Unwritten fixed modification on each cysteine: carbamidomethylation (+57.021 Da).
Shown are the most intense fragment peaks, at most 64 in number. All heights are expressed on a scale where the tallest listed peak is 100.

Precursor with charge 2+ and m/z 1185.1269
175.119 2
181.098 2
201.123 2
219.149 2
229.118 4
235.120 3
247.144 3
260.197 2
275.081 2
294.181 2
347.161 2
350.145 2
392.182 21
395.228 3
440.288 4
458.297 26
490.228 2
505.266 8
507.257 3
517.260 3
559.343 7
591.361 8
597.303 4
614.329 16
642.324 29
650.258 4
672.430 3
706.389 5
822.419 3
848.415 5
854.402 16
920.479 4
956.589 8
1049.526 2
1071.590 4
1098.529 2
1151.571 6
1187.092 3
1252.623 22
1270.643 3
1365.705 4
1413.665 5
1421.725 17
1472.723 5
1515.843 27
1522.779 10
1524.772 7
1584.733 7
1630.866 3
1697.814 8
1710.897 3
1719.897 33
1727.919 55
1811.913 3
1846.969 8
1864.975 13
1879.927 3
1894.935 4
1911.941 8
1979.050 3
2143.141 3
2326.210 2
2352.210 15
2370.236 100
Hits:
1. DIYLHPDPFTVDNGLLTPTLK, 0.99
Modifications: none
Calculated monoisotopic mass: 2368.2315 Da
Precursor error: +3.3 ppm
Intensity explained: 48%
Bond coverage: 13 of 20
From protein: Long-chain-fatty-acid--CoA ligase (NEMVEDRAFT_v1g239941, A7RQC0)
Organism: Nematostella vectensis
Stretches of unproven order: D1-I2, P8-F9, T10-D12, N13-G14, P18-T19, L20-K21
Annotated peaks: y2 +LK = 260.20; y4 +PT = 458.30; y5 +T = 559.34; y6 +L = 672.43; y14 = 1515.84; y15 +D = 1630.87; y16 +P = 1727.92; y17 +H = 1864.98; b2 +DI = 229.12; b3 +Y = 392.18; b4 +L = 505.27; b5 +H = 642.32; b7 +PD = 854.40; b9 +PF = 1098.53; b12 +TVD = 1413.67; b14 +NG = 1584.73; b15 +L = 1697.81; b17 +LT = 1911.94; y4-H2O = 440.29; y16-NH3 = 1710.90; y17-H2O = 1846.97; b17-NH3 = 1894.94; a2 = 201.12; a5 = 614.33; internal-HP = 235.12; internal-HPD = 350.15

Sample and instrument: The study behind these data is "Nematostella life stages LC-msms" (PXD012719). Sample: Nematostella vectensis. Proteolytic enzyme: trypsin. MS used: Q Exactive. Where isotope peaks gave a fragment's charge, it was converted to its singly charged m/z.